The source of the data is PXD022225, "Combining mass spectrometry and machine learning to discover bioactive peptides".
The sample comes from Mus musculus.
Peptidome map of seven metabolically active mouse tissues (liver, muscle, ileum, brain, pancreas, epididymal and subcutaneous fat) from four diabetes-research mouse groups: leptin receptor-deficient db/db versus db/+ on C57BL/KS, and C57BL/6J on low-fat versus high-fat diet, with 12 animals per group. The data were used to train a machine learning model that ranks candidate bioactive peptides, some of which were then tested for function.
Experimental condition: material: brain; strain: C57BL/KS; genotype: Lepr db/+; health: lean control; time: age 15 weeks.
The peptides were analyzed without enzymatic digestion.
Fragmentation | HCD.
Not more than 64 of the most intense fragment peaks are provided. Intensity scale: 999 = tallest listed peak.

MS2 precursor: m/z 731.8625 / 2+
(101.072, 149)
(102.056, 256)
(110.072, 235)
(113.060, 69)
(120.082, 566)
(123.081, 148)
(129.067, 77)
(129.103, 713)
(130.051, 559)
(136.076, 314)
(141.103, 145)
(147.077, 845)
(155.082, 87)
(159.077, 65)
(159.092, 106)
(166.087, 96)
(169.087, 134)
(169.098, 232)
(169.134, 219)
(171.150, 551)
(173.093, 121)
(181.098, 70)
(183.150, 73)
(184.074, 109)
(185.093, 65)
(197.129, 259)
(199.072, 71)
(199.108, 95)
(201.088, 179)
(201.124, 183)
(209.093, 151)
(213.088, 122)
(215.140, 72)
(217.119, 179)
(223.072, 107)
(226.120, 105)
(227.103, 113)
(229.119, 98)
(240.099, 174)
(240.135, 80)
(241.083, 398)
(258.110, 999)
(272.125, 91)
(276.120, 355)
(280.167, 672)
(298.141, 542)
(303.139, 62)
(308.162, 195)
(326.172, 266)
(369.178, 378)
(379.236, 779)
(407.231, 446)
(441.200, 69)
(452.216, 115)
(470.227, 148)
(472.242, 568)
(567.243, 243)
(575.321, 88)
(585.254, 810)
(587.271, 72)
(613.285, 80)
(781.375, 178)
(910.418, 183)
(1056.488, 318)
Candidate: (-17.03)-QPVVPAEATDPVEQ
Assignment confidence: 99%
Also possible: none
PTMs: cyclisation to pyroglutamate on the N-terminus; Monoisotopic mass: 1461.6987 Da; Error: +8.0 ppm; Share of listed intensity explained: 55%; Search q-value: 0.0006; Source protein: Cholecystokinin (Cck, P09240); Protein positions: 21-34; Species: Mus musculus; Observed mass: 1461.710 Da; Residues whose order the peaks leave open: Q1-P2, P5-A6, E7-T9, P11-V12
Peaks accounted for:
101.072 → immonium Q
102.056 → immonium E
129.067 → y1-H2O
130.051 → y1-NH3
147.077 → y1
181.098 → a2
209.093 → b2
258.110 → y2-H2O
272.125 → internal AEA
276.120 → y2
280.167 → a3
298.141 → internal PAE
308.162 → b3
326.172 → internal PVE
369.178 → internal PAEA
379.236 → a4
407.231 → b4
441.200 → internal DPVE
470.227 → internal PAEAT
472.242 → y4
575.321 → b6
585.254 → internal PAEATD
587.271 → y5
1056.488 → y10